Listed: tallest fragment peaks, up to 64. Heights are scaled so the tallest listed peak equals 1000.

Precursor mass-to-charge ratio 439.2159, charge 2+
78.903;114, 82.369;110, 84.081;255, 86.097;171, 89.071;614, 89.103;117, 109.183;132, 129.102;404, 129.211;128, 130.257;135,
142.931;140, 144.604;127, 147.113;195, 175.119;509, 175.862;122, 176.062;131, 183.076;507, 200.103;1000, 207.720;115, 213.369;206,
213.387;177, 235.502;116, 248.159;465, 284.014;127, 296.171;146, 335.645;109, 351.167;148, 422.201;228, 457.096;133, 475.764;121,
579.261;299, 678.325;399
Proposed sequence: AQVSEDTK
ID confidence: 99%
Mods: none | Molecular formula: C35H60N10O16 | Theoretical neutral mass: 876.4189 Da | Precursor error: -1.9 ppm | Explained intensity: 46% | Cleavages seen: 4 of 7 | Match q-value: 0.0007 | Stretches of unproven order: A1-Q2, S4-D6
Annotation: 84.081 = imm(K-NH3), 129.102 = y1-H2O, 147.113 = y1, 183.076 = b2-NH3, 200.103 = b2, 248.159 = y2, 579.261 = y5, 678.325 = y6

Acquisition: Species: Maribacter sp. MAR_2009_72. Conditions of this sample: strain: MAR_2009_72 (DSM 29384); material: cells; medium: HaHa_100V with 0.3 g/L casamino acids; treatment: galactose; dose: 2 g/L; time: harvest at OD600 0.25. Proteolysis: trypsin. Setup: Q Exactive HF, HCD.